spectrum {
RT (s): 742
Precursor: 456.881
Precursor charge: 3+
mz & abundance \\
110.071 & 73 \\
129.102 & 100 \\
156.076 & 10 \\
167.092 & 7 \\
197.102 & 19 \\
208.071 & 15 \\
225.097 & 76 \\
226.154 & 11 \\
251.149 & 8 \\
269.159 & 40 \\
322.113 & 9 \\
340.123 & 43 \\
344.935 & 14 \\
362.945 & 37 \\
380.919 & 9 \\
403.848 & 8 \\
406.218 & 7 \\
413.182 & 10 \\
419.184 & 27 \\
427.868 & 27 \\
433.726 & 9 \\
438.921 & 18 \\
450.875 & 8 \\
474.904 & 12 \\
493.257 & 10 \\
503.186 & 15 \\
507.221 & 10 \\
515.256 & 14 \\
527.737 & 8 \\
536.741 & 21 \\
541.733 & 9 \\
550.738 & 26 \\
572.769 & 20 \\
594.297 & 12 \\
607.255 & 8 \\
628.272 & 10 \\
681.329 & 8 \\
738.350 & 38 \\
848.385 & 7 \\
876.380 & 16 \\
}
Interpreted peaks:
y(2) 269.159
y(3) 406.218
y(5) 594.297
y(6) 681.329
y(7) 738.350
y(8)++ 433.726
y(9)++ 515.256
y(10)++ 572.769
y(11)+++ 427.868
b(2) 225.097
b(3) 340.123
b(4) 503.186
b(8) 876.380
b(10)++ 550.738
y(2)-H2O 251.149
b(3)-H2O 322.113
b(10)-H2O++ 541.733
a(2) 197.102
a(8) 848.385
p-H2O+++ 450.875
internal STSH 413.182
imm(H) 110.071
What it could be:
1. SHDYKGSTSHHL (near certain)
Modifications: none
Molecular formula: C58H85N19O20
Intensity explained: 60%
Taxon: Homo sapiens
Neutral mass: 1367.621 Da
Residues the ladder does not order: H11-L12

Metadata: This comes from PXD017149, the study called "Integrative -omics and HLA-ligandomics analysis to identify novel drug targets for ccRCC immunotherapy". Source organism: Homo sapiens. Experimental condition: material: tumor tissue; clinical group: clear cell renal cell carcinoma; extract: HLA class II peptides (Tü39 and L243 immunoprecipitation). The analysis was done without digesting the sample with a protease. The peptide ions were fragmented by HCD; the mass spectrometer was LTQ Orbitrap.